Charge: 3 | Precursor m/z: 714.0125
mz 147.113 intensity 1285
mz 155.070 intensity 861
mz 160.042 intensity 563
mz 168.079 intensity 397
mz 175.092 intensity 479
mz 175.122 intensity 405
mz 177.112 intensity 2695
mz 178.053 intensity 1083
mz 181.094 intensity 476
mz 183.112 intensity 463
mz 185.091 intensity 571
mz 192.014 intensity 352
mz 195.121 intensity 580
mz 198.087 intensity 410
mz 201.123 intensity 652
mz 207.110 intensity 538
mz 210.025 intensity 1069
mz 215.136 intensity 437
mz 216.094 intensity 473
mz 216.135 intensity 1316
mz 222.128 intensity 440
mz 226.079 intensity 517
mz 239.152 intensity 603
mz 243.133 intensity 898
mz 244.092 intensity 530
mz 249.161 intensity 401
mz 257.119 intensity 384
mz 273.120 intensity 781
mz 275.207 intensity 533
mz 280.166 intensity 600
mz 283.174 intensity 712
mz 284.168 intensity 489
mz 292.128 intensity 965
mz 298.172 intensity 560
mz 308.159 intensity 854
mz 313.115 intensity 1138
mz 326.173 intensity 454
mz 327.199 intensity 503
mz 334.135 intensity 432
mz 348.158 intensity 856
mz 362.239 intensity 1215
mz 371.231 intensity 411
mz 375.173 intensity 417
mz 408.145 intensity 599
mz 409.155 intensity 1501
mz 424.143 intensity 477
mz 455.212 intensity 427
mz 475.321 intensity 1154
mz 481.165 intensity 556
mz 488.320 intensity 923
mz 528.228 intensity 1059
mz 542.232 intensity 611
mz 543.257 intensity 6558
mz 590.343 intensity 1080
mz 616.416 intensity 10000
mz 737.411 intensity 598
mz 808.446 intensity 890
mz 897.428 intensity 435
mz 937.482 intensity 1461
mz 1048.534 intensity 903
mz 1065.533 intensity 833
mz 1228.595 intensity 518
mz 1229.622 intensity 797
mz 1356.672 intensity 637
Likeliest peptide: [Gln->pyro-Glu]-QTIENSQGAYQEAFDISKK (99%)
Mods: cyclisation to pyroglutamate on the N-terminus | Calculated monoisotopic mass: 2139.0120 Da | Precursor error: +1.7 ppm | Matched intensity: 25% | Protein's organism: Mus musculus | Measured neutral mass: 2139.016 Da | Order not fixed by the main ion series: Q1-I3, N5-Q7, G8-A9
Fragment annotation:
* 147.113 = y1
* 275.207 = y2
* 362.239 = y3
* 475.321 = y4
* 590.343 = y5
* 737.411 = y6
* 808.446 = y7
* 937.482 = y8
* 1065.533 = y9
* 1228.595 = y10
* 1356.672 = y12
* 326.173 = b3
* 455.212 = b4
* 1048.534 = y9-17
* 308.159 = b3-18
* 185.091 = a2
* 298.172 = a3
* 273.120 = SQG internal
* 292.128 = GAY internal

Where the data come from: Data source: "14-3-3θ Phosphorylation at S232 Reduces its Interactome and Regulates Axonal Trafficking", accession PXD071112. Organism: Mus musculus. Conditions of this sample: material: cerebral cortex; genotype: Cre control; sex: female; time: 3 months of age; extract: anti-14-3-3θ immunoprecipitation. Digested with trypsin. Instrument: LTQ Orbitrap Velos; fragmentation: HCD.